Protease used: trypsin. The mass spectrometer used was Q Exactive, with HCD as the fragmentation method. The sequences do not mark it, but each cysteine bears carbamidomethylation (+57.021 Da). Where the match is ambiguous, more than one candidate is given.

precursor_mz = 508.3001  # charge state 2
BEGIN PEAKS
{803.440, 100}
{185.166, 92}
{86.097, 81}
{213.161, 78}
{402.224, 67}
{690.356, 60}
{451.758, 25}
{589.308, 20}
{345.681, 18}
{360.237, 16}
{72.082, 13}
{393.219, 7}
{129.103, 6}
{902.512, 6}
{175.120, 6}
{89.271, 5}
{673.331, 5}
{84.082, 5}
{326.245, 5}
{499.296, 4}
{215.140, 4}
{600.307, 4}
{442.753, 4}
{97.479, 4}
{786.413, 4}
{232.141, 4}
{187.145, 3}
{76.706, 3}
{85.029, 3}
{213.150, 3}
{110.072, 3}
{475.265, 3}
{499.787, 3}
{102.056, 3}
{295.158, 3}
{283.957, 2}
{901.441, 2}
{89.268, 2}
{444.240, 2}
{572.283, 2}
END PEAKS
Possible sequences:
* IVITNDKGR, confident
Modifications: none; Chemical formula: C43H78N14O14; Precursor mass error: +3.4 ppm; Matched intensity: 94%; Bond coverage: 8 of 8; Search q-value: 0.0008; Measured neutral mass: 1014.586 Da
Annotation: imm(V) = 72.082, imm(K-NH3) = 84.082, imm(L/I) = 86.097, y1 = 175.120, a2 = 185.166, internal IT-CO = 187.145, b2 = 213.161, internal IT = 215.140, y2 = 232.141, y5^2 = 295.158, b3 = 326.245, y6^2 = 345.681, y3 = 360.237, y7-H2O^2 = 393.219, y7^2 = 402.224, y8-H2O^2 = 442.753, y8^2 = 451.758, y4 = 475.265, parent-H2O^2 = 499.296, parent-NH3^2 = 499.787, y5-NH3 = 572.283, y5 = 589.308, y6-NH3 = 673.331, y6 = 690.356, y7-NH3 = 786.413, y7 = 803.440, y8 = 902.512